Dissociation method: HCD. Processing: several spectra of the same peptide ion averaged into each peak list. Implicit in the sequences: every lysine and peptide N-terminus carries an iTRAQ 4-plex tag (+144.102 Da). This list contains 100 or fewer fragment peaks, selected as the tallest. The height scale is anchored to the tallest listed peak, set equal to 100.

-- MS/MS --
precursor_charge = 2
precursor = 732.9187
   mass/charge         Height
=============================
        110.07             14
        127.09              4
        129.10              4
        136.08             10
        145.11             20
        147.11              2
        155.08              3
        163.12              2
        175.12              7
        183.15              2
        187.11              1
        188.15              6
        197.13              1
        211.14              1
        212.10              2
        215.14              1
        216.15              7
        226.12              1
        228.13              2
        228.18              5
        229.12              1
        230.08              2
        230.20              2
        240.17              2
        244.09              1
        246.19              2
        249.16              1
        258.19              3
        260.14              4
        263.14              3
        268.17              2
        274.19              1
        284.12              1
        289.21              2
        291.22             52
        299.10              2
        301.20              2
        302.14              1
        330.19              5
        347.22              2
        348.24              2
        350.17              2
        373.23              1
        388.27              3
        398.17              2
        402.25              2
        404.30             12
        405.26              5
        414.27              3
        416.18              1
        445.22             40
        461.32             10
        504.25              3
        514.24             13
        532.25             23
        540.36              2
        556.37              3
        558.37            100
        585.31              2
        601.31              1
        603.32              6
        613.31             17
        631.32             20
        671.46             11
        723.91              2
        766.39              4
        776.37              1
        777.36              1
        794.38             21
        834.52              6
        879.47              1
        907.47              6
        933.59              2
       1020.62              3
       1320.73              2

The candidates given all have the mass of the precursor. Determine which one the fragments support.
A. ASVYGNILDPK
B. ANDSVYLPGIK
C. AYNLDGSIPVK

Which one? B, ANDSVYLPGIK.

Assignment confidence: 0.99
Labelled peaks: 127.09 [int. PG-CO], 136.08 [immonium Y], 145.11 [tag ion], 155.08 [int. PG], 183.15 [int. LP-CO], 187.11 [int. SV], 188.15 [a1], 211.14 [int. LP], 216.15 [b1], 230.08 [int. ND], 263.14 [int. VY], 268.17 [int. LPG], 274.19 [y1-NH3], 284.12 [int. DSV-H2O], 291.22 [y1], 302.14 [int. DSV], 330.19 [b2], 350.17 [int. SVY], 404.30 [y2], 416.18 [int. NDSV], 445.22 [b3], 461.32 [y3], 504.25 [a4], 514.24 [b4-H2O], 532.25 [b4], 540.36 [y4-H2O], 558.37 [y4], 603.32 [a5], 613.31 [b5-H2O], 631.32 [b5], 671.46 [y5], 723.91 [precursor-H2O++], 766.39 [a6], 776.37 [b6-H2O], 777.36 [b6-NH3], 794.38 [b6], 834.52 [y6], 879.47 [a7], 907.47 [b7], 933.59 [y7], 1020.62 [y8]